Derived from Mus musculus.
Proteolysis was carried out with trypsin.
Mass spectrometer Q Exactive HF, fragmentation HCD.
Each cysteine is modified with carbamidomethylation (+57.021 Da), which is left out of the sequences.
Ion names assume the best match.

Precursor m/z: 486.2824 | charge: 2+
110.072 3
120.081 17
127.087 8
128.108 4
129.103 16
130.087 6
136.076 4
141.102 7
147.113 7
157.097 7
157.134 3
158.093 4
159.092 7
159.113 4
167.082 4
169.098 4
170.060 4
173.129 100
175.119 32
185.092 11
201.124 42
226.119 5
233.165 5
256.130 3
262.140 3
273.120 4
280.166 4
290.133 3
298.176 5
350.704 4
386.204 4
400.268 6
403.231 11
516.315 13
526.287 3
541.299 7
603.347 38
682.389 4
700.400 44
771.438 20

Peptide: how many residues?
Length: 9 residues.

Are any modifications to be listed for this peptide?
No, none.

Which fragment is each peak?
y1 +R (175.119), y3 +LD (403.231), y4 +I (516.315), y5 +S (603.347), y6 +P (700.400), y6++ (350.704), y7 +A (771.438), b2 +SL (201.124), y1-NH3 (158.093), y2-NH3 (273.120), y3-NH3 (386.204), y6-H2O (682.389), a2 (173.129), int AP-CO (141.102), int PS-CO (157.097), int PS-H2O (167.082), int AP (169.098), int PS (185.092), int APS (256.130), int PSI-H2O (280.166), int PSI (298.176), int PSILD (526.287)

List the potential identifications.
SLAPSILDR
Confidence: almost certain

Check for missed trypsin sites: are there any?
Zero missed sites.

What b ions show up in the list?
b2.